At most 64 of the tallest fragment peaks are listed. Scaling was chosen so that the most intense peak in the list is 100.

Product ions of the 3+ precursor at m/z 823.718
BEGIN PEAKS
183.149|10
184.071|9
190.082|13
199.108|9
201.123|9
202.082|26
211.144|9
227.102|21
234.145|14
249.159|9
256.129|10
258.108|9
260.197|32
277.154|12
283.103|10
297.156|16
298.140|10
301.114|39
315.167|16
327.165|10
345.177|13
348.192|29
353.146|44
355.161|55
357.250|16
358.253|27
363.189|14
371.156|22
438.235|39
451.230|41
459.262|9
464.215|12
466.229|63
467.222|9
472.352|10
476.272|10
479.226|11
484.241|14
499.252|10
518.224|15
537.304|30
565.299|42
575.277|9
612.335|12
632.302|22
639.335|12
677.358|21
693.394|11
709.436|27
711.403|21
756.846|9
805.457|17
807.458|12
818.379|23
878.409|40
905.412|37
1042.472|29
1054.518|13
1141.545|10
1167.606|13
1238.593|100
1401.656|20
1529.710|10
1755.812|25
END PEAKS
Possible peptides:
#1 NSIDGQVPEQYPVHSWGPESSR 99%
Modifications: none
Elemental formula: C107H157N31O37
Calculated mass: 2468.1357 Da
Share of listed intensity explained: 41%
Marked peaks: b2-H2O at 184.071, b2 at 202.082, b3-H2O at 297.156, b3-NH3 at 298.140, internal DGQ at 301.114, b3 at 315.167, internal PEQ at 355.161, internal GPES at 371.156, internal PEQY at 518.224, y5 at 575.277, y6 at 632.302, y13-NH3++ at 756.846, y7 at 818.379, y15++ at 878.409, y8 at 905.412, y9 at 1042.472, y10 at 1141.545, y11 at 1238.593, y12 at 1401.656, y13 at 1529.710, y15 at 1755.812

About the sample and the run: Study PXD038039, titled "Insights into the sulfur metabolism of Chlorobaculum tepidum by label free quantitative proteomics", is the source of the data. The analysed material came from Chlorobaculum tepidum TLS. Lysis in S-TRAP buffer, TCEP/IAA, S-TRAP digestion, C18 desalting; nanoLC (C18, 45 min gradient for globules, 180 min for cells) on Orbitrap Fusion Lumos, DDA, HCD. Conditions of this sample: material: whole cell lysate; time: 40 hours post incubation. The digestion used trypsin. Fragmentation technique: HCD.